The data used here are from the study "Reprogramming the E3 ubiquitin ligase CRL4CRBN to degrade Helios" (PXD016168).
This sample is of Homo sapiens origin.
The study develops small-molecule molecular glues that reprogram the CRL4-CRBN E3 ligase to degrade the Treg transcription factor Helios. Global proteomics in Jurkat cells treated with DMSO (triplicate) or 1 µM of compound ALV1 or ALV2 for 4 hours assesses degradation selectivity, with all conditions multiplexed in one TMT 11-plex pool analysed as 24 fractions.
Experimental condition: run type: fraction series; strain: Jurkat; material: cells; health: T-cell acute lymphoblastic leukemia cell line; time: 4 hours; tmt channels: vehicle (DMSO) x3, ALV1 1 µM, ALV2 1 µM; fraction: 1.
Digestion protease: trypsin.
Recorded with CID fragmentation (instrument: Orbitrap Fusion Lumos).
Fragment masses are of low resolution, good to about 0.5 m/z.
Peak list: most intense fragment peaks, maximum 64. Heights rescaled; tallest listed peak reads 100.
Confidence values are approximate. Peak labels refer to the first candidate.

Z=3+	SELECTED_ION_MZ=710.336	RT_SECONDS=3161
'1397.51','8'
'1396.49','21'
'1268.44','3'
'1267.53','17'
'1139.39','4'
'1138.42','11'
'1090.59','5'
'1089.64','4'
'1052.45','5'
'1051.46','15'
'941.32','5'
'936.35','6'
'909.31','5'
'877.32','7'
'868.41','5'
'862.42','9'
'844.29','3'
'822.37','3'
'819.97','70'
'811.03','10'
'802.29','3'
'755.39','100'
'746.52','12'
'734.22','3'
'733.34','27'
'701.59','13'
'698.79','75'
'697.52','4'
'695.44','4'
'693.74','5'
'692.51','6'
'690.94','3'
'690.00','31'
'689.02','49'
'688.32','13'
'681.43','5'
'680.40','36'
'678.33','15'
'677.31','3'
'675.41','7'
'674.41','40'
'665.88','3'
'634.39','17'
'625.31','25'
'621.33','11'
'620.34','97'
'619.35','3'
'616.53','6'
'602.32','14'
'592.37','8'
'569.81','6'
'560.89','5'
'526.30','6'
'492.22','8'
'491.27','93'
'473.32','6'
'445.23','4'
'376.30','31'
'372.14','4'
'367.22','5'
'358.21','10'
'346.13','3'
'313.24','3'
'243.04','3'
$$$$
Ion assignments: y1 at 376.30, y2 at 491.27, y3 at 620.34, y4 at 733.34, y4++ at 367.22, y5 at 862.42, b1 at 358.21, b2 at 445.23, b3 at 592.37, b5 at 822.37, b6 at 936.35, b7 at 1051.46, b7++ at 526.30, b8 at 1138.42, b8++ at 569.81, b9 at 1267.53, b9++ at 634.39, b10 at 1396.49, b10++ at 698.79, b11++ at 755.39, b12++ at 819.97, y2-H2O at 473.32, y3-H2O at 602.32, b8-H2O++ at 560.89, b9-H2O++ at 625.31, b11-H2O++ at 746.52, b12-H2O++ at 811.03, b13-H2O++ at 868.41, y2 13C at 492.22, y3 13C at 621.33, y4 13C at 734.22, b7 13C at 1052.45, b8 13C at 1139.39, b9 13C at 1268.44, b10 13C at 1397.51
Leading candidate: (tmt)-QSFDDNDSEELEDK(tmt) - confident
Modifications: a TMT 6/10/11-plex tag on the N-terminus and a TMT 6/10/11-plex tag on K14; Theoretical neutral mass: 2127.9850 Da; Share of listed intensity explained: 72%; Backbone bonds with an ion: 12 of 13; Protein match: Eukaryotic translation initiation factor 5B (EIF5B, O60841); Location: 106-119; Organism: Homo sapiens; Precursor neutral mass: 2127.986 Da